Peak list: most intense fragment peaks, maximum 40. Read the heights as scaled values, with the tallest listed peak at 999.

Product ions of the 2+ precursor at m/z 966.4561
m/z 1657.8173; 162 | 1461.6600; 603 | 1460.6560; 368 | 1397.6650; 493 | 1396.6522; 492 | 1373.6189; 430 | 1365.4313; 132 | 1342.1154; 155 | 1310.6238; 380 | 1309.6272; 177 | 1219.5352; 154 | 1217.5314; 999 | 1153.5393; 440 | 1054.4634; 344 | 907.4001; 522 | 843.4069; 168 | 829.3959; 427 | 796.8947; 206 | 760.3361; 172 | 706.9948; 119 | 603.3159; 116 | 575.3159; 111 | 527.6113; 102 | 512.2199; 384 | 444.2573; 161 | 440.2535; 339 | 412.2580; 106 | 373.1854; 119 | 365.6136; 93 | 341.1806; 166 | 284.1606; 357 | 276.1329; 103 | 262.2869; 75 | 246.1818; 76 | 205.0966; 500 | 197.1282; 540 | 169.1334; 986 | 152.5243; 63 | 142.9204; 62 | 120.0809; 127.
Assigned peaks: y4 = 512.22, y6 = 760.34, y7 = 907.40, y8 = 1054.46, y9 = 1217.53, y11 = 1373.62, y12 = 1460.66, b2 = 205.10, b3 = 276.13, b4 = 373.19, y7-CH4SO = 843.41, y9-CH4SO = 1153.54, y11-CH4SO = 1309.63, y12-CH4SO = 1396.65, int(PVS) = 284.16, int(PVSG) = 341.18, F immonium = 120.08, y12-CH4SO isotope = 1397.67, y12 isotope = 1461.66
Match: FGAPVSGVYFFTFSMM(+15.99)K
Assignment confidence: 0.50
Other possibilities: FGAPVSGVYFFTFSM(+15.99)MK [0.45]
The fragments leave the site open.
From protein: Complement C1q tumor necrosis factor-related protein 3 (C1QTNF3, Q9BXJ4) | Organism: Homo sapiens

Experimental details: Organism of origin: Homo sapiens. Proteolytic enzyme: trypsin. Peptide fragmentation: HCD.